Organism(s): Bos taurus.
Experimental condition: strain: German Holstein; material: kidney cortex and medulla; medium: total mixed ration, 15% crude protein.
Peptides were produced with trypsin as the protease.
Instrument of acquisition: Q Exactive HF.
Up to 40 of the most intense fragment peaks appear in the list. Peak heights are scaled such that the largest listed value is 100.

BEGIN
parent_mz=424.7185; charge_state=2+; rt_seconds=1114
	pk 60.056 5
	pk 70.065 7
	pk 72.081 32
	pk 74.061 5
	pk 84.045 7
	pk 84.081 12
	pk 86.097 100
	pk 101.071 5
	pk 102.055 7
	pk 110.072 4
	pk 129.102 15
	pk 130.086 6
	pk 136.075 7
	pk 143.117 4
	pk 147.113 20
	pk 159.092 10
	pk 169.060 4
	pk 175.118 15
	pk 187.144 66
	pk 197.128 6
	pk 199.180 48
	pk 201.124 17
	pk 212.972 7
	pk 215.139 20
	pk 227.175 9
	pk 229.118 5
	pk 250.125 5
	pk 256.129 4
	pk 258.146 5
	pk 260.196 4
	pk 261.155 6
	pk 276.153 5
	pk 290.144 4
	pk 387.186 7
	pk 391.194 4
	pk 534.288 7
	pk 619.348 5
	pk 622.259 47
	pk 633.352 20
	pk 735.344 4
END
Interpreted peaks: 84.045 = immonium E-H2O, 86.097 = immonium L/I, 102.055 = immonium E, 175.118 = y1, 199.180 = a2, 227.175 = b2, 391.194 = y3, 622.259 = y5, 735.344 = y6
Candidate: LIGC[+71.0371]SER [high]
Mods: propionamide on C4
Formula: C34H61N11O12S
Calculated mass: 847.4222 Da
Explained intensity: 42%
Bonds covered: 4 of 6
Precursor neutral mass: 847.422 Da
Residues whose order the peaks leave open: G3-C4, S5-E6